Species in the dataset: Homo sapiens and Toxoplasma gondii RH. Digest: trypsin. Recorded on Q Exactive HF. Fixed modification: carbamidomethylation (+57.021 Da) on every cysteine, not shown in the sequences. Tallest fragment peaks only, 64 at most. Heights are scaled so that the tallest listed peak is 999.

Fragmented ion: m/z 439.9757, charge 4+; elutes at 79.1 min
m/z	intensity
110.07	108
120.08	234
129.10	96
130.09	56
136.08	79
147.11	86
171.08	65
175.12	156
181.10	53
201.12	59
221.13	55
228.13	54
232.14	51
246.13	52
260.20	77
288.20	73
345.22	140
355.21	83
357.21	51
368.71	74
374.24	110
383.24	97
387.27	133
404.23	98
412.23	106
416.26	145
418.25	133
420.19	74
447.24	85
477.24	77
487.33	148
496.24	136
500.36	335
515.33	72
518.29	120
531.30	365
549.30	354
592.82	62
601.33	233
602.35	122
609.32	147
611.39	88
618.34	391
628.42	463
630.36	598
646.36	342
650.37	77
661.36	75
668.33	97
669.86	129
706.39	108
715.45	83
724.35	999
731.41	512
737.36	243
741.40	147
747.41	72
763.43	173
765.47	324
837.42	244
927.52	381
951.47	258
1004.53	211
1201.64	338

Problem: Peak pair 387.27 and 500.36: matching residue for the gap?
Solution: A gap of 113.09 fits leucine or isoleucine (L/I), residue mass 113.08.

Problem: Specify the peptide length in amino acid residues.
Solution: Peptide length = 14 residues.

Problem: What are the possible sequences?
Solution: TDTTHCLYHQLVLR
Chance of being right: 99%

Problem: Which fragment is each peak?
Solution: immonium H 110.07, immonium Y 136.08, y1 175.12, y2 288.20, y6 2+ 383.24, y3 387.27, y4 500.36, y9-NH3 2+ 592.82, y9 2+ 601.33, y5-NH3 611.39, y5 628.42, y10 2+ 669.86, y6 765.47, y9 1201.64